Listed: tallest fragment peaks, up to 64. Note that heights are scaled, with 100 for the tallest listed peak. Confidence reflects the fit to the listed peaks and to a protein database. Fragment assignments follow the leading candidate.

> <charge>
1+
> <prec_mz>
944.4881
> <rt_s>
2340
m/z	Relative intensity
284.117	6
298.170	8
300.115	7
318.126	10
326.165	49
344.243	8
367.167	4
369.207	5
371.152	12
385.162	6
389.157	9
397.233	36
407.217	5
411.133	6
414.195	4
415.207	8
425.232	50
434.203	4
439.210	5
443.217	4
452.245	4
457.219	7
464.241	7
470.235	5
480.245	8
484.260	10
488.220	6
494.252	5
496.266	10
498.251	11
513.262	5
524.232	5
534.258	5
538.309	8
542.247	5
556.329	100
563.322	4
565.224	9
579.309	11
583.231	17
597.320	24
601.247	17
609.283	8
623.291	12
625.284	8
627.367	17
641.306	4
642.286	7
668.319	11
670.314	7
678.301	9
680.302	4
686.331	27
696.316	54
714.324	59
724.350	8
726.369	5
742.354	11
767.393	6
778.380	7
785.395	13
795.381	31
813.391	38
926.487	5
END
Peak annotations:
284.117  internal APD
318.126  b3
326.165  internal PDL
371.152  b4-H2O
385.162  internal TAPD
389.157  b4
425.232  internal PDLV
556.329  y5
583.231  b6-H2O
601.247  b6
627.367  y6
686.331  a7
696.316  b7-H2O
714.324  b7
785.395  a8
795.381  b8-H2O
813.391  b8
926.487  precursor-H2O
Peptide matches:
#1 SETAPDLVL (near certain)
Modifications: none
Calculated monoisotopic mass: 943.4862 Da
Precursor mass error: -5.7 ppm
Intensity explained: 59%
Bonds covered: 5 of 8
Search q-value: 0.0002
Protein: Lysyl oxidase homolog 2 (LOXL2, Q9Y4K0)
Measured neutral mass: 943.481 Da
Order not fixed by the main ion series: S1-T3, P5-D6

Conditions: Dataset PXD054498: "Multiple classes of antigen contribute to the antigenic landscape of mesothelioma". Sample origin: Homo sapiens. Experimental condition: material: pleural effusion cells; clinical group: epithelioid malignant pleural mesothelioma; extract: HLA class I peptides (W6/32 immunoprecipitation). No protease digestion was performed before the peptides were measured. MS used: Bruker Daltonics timsTOF series.